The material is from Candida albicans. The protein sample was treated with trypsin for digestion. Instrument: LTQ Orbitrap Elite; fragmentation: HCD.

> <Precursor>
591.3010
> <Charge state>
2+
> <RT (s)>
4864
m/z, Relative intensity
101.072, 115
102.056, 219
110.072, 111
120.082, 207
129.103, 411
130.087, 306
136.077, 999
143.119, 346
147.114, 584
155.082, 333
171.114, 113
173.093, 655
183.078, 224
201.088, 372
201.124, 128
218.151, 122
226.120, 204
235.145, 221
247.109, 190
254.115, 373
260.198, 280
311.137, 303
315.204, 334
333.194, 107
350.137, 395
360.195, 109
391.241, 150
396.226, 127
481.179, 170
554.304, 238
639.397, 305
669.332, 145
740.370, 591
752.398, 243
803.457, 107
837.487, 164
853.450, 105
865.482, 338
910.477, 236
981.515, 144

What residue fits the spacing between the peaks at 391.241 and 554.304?
The separation is 163.063, consistent with tyrosine (Y) at residue mass 163.063.

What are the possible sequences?
#1 EAAGIADYMIK (prob. 99%)

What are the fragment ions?
- immonium Y, 136.077
- a2, 173.093
- y6, 740.370
- y1, 147.114
- y1-H2O, 129.103
- int(ADY), 350.137
- b3-H2O, 254.115
- b2, 201.088
- int(GI-CO), 143.119
- y1-NH3, 130.087
- b4-H2O, 311.137
- y2, 260.198
- y4, 554.304
- y8, 910.477
- b2-H2O, 183.078
- a1, 102.056
- int(ADYM), 481.179
- y3, 391.241
- y5, 669.332
- y9, 981.515
- int(GI), 171.114
- y7, 853.450

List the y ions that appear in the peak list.
y1, y2, y3, y4, y5, y6, y7, y8 and y9.

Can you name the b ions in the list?
b2.

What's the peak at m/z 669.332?
The signal at m/z 669.332 is annotated y5: the last 5 residues (DYMIK), charge 1+.